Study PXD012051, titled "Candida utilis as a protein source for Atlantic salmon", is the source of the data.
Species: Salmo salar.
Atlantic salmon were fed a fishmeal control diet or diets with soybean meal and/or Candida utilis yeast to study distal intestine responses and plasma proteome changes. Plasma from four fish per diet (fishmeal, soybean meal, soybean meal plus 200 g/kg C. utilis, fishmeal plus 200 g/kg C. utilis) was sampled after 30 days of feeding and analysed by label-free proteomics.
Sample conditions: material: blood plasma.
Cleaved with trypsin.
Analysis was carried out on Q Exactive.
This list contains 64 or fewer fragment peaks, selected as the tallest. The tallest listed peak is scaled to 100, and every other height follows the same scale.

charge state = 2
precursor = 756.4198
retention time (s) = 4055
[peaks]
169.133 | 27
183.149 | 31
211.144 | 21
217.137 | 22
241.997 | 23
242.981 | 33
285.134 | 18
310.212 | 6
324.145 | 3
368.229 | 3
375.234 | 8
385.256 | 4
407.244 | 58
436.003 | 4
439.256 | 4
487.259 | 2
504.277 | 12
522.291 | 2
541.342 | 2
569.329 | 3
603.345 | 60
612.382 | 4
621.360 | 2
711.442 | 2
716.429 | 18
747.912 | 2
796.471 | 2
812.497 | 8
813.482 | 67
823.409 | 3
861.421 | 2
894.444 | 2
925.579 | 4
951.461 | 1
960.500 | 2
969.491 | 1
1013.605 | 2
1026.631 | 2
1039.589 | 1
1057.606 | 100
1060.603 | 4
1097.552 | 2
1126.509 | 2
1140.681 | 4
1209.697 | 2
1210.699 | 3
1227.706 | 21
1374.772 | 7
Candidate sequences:
* HFSNTITVAGVPIR - 90%
PTMs: none
Formula: C68H110N20O19
Error: -0.4 ppm
Explained intensity: 14%
Bonds covered: 10 of 13
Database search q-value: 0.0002
Source protein: Saxitoxin and tetrodotoxin-binding protein 1 (LOC106611802, A0A1S3SU51)
Species: Salmo salar
Precursor neutral mass: 1510.825 Da
Peptide ends: one end was not made by the enzyme
Peaks accounted for: 285.13 (b2) | 368.23 (y3-NH3) | 385.26 (y3) | 541.34 (y5) | 612.38 (y6) | 711.44 (y7) | 747.91 (precursor-NH3++) | 812.50 (y8) | 925.58 (y9) | 1026.63 (y10) | 1140.68 (y11) | 1209.70 (y12-H2O) | 1227.71 (y12) | 1374.77 (y13)